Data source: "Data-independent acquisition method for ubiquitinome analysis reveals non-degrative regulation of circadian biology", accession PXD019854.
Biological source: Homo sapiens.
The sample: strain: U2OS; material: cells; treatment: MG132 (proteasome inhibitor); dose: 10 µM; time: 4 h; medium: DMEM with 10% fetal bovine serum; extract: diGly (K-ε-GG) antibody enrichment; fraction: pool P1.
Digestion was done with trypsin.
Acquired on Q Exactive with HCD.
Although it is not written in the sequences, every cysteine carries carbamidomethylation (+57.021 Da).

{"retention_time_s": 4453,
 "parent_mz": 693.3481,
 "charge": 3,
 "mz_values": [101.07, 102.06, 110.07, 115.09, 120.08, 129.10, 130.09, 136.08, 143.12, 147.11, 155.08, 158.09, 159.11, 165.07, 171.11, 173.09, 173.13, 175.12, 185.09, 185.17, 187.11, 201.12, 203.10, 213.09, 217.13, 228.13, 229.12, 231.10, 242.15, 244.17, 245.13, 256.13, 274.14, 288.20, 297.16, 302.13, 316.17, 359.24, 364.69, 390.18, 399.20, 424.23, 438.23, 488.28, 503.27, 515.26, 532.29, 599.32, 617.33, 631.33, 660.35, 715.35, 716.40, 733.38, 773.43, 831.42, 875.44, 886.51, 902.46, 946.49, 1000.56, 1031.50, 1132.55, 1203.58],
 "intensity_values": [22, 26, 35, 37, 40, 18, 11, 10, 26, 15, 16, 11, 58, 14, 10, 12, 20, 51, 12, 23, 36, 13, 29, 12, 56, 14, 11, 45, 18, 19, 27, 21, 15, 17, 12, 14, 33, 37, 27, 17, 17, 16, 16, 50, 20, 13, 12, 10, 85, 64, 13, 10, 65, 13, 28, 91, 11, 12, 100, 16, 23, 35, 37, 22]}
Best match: M[+15.9949]K[+114.0429]LQPFATEADVEEALR
Assignment confidence: very high, 99%
Lower-ranked matches: nothing close
Mods: oxidation on M1 and a diglycine remnant of ubiquitin on K2; Molecular formula: C89H144N24O31S; Theoretical neutral mass: 2077.0150 Da; Precursor error: +3.6 ppm; Bonds covered: 15 of 16; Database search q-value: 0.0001; Protein match: DNA replication licensing factor MCM5 (MCM5, P33992); Order not fixed by the main ion series: M1-K2
Matched peaks:
101.07,imm(Q)
102.06,imm(E)
120.08,imm(F)
155.08,int. AT-H2O
158.09,y1-NH3
173.09,int. AT
175.12,y1
201.12,int. VE-CO
203.10,int. TE-CO
213.09,int. TE-H2O
217.13,int. PF-CO
229.12,int. VE
231.10,int. TE
242.15,int. LQ
245.13,int. PF
288.20,y2
302.13,int. ATE
316.17,b4 2+
359.24,y3
364.69,b5 2+
390.18,b2
438.23,b6 2+
488.28,y4
503.27,b3
515.26,b8-H2O 2+
599.32,y5-H2O
617.33,y5
631.33,b4
715.35,y13-H2O 2+
716.40,y6
831.42,y7
875.44,b6
902.46,y8
946.49,b7
1031.50,y9
1132.55,y10
1203.58,y11
Likely interfering peptide: SVSLNLLQTHFK [z=2] - y1 147.11, b2 187.11, b3 274.14, y4 532.29, y5 660.35, y6 773.43, y7 886.51, y8 1000.56